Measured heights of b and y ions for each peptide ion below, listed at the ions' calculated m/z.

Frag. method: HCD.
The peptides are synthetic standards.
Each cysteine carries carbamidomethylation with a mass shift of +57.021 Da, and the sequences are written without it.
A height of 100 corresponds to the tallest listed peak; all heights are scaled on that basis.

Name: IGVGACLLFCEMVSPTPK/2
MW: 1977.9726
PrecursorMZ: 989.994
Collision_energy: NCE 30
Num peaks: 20
147.113 12 y1+
171.113 14 b2+
244.166 45 y2+
270.181 4 b3+
327.203 4 b4+
398.240 12 b5+
442.266 28 y4+
529.298 63 y5+
558.270 18 b6+
628.366 15 y6+
671.354 21 b7+
759.407 13 y7+
784.439 4 b8+
1048.480 51 y9+
1195.549 100 y10+
1308.633 63 y11+
1421.717 32 y12+
1581.747 24 y13+
1652.784 4 y14+
1709.806 6 y15+

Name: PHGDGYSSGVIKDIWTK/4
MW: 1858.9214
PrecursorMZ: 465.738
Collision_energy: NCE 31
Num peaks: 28
147.113 22 y1+
204.087 1 b4++
232.598 5 b5++
235.119 19 b2+
248.160 19 y2+
292.140 2 b3+
314.130 2 b6++
357.646 5 b7++
382.889 3 y10+++
395.727 4 y6++
407.167 8 b4+
411.899 2 y11+++
434.240 14 y3+
452.269 17 y7++
464.189 78 b5+
501.803 10 y8++
530.313 54 y9++
547.324 13 y4+
573.830 54 y10++
617.346 100 y11++
627.252 37 b6+
662.351 24 y5+
698.877 2 y12++
714.284 3 b7+
727.388 2 y13++
790.446 24 y6+
903.530 20 y7+
1059.620 2 y9+

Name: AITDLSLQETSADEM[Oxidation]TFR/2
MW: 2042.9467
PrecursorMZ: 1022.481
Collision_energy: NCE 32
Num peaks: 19
175.119 22 y1+
185.128 62 b2+
286.176 18 b3+
322.187 14 y2+
401.203 100 b4+
423.235 14 y3+
514.287 18 b5+
570.270 14 y4+
601.319 21 b6+
699.313 19 y5+
814.340 17 y6+
822.383 15 y14++
885.377 17 y7+
972.409 35 y8+
1073.457 57 y9+
1202.499 70 y10+
1330.558 64 y11+
1443.642 20 y12+
1530.674 38 y13+

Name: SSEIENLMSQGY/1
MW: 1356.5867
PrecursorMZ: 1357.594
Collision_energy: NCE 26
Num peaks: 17
304.114 5 b3+
367.161 6 y3+
417.198 7 b4+
454.193 9 y4+
546.241 9 b5+
585.234 12 y5+
660.284 24 b6+
698.318 16 y6+
773.368 100 b7+
812.361 13 y7+
904.408 54 b8+
941.403 8 y8+
991.440 24 b9+
1054.487 3 y9+
1119.499 20 b10+
1176.520 20 b11+
1183.530 2 y10+